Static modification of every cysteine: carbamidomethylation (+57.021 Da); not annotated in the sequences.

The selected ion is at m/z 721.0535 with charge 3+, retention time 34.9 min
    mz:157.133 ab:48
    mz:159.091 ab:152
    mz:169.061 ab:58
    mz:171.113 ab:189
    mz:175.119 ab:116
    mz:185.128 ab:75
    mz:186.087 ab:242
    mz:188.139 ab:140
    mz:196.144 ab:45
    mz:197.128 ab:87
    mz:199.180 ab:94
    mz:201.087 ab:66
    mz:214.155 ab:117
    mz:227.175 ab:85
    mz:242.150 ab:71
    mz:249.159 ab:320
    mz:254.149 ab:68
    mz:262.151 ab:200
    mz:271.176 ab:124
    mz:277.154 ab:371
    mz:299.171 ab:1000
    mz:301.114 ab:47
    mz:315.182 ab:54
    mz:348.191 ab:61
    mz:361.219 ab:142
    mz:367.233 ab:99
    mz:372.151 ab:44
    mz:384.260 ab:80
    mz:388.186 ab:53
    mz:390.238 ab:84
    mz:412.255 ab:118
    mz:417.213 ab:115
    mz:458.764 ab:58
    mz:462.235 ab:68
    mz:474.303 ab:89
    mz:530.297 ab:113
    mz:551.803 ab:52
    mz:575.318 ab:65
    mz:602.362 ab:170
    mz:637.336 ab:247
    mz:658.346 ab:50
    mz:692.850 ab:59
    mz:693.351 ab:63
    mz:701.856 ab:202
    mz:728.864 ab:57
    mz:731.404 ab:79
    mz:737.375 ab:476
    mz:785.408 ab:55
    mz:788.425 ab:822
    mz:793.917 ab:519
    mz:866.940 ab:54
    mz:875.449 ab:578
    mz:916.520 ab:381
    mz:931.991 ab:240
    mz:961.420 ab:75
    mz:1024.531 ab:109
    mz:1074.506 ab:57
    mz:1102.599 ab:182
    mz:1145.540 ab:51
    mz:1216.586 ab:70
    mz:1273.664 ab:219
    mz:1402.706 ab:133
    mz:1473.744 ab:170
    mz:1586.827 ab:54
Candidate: LGQLYLAEGNWKGEQIVSR
Match confidence: very high
Lower-ranked matches: -
Theoretical neutral mass: 2160.1328 Da; Share of listed intensity explained: 88%; Cleavages seen: 17 of 18; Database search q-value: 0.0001; Precursor neutral mass: 2160.139 Da; Residues whose order the peaks leave open: G9-N10
Interpreted peaks: 157.133 is internal LA-CO, 159.091 is immonium W, 171.113 is b2, 175.119 is y1, 185.128 is internal LA, 186.087 is internal GQ, 201.087 is internal AE, 214.155 is internal QL-CO, 242.150 is internal QL, 249.159 is internal LY-CO, 262.151 is y2, 271.176 is a3, 277.154 is internal LY, 299.171 is b3, 301.114 is internal EGN, 315.182 is internal WK, 348.191 is internal YLA, 361.219 is y3, 372.151 is internal AEGN, 384.260 is a4, 390.238 is internal LYL, 412.255 is b4, 458.764 is y8²⁺, 462.235 is internal GQLY, 474.303 is y4, 551.803 is y9²⁺, 575.318 is b5, 602.362 is y5, 637.336 is y11²⁺, 692.850 is y12-H2O²⁺, 693.351 is y12-H2O²⁺+i, 701.856 is y12²⁺, 728.864 is y13-NH3²⁺, 731.404 is y6, 737.375 is y13²⁺, 785.408 is y14-NH3²⁺, 788.425 is y7, 793.917 is y14²⁺, 866.940 is y15-NH3²⁺, 875.449 is y15²⁺, 916.520 is y8, 931.991 is y16²⁺, 1024.531 is y18²⁺, 1102.599 is y9, 1273.664 is y11, 1402.706 is y12, 1473.744 is y13, 1586.827 is y14

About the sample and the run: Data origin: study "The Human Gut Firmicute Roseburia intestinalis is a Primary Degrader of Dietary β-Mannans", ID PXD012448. Sample from Roseburia intestinalis L1-82. The study asks how the gut Firmicute Roseburia intestinalis degrades dietary β-mannans. Cultures grown on YCFA with glucose or acetylated galactoglucomannan (AcGGM) as sole carbon source were compared by label-free proteomics of gel-fractionated proteins. Mid-exponential cultures; bead-beating lysis, TCA precipitation, SDS-PAGE cut into five slices, in-gel tryptic digestion, C18 ZipTip desalting; nanoLC-MS/MS on Q Exactive; MaxQuant label-free quantification. Sample conditions: strain: L1-82; genome: PRJNA30005; medium: YCFA with 0.5% glucose; time: mid-exponential phase. Digestion enzyme: trypsin. The measurements used Q Exactive as the mass spectrometer and HCD for fragmentation.